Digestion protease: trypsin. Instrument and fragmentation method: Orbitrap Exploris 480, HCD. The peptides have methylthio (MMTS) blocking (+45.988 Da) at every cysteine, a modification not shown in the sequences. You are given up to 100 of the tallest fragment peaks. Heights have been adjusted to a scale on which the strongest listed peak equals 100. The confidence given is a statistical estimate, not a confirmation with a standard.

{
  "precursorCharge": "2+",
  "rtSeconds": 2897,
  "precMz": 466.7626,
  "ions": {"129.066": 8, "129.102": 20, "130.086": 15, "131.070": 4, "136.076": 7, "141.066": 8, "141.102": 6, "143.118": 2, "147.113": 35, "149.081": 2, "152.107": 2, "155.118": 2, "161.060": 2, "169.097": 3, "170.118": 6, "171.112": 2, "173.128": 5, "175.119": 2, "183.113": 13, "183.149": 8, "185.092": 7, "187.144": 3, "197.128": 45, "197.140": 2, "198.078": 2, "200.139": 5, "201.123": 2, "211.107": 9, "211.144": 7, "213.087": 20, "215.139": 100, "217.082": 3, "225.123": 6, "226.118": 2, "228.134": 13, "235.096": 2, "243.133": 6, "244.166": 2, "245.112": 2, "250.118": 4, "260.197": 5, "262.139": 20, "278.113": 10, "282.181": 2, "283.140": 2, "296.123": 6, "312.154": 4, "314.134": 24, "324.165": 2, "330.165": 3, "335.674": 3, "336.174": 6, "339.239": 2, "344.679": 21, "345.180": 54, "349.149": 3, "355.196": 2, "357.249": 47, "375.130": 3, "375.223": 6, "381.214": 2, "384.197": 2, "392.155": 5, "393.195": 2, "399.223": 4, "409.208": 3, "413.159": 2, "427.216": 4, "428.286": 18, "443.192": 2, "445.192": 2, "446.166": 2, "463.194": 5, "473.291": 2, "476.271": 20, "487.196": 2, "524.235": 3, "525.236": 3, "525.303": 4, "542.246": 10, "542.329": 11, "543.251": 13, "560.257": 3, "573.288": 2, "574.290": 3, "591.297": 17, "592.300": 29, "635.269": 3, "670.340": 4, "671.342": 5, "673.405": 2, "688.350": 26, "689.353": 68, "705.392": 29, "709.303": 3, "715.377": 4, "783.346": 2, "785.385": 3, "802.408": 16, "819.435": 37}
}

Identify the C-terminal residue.
The residue is lysine (K).

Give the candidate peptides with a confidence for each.
INYNAPLK (prob. 99%)

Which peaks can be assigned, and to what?
mz,ion
147.113,y_1
260.197,y_2
357.249,y_3
428.286,y_4
542.329,y_5
705.392,y_6
819.435,y_7
228.134,b_2
129.102,y_1-H2O
130.086,y_1-NH3
339.239,y_3-H2O
525.303,y_5-NH3
802.408,y_7-NH3
211.107,b_2-NH3
200.139,a_2
282.181,int. APL
283.140,int. NAP
349.149,int. YNA
392.155,int. NYN
463.194,int. NYNA
136.076,imm Y
Apparently also in the isolation window: ELPDTLDK (2+), giving b_2 243.133, y_2 262.139, y_3 375.223, y_4 476.271, y_5 591.297, y_6 688.350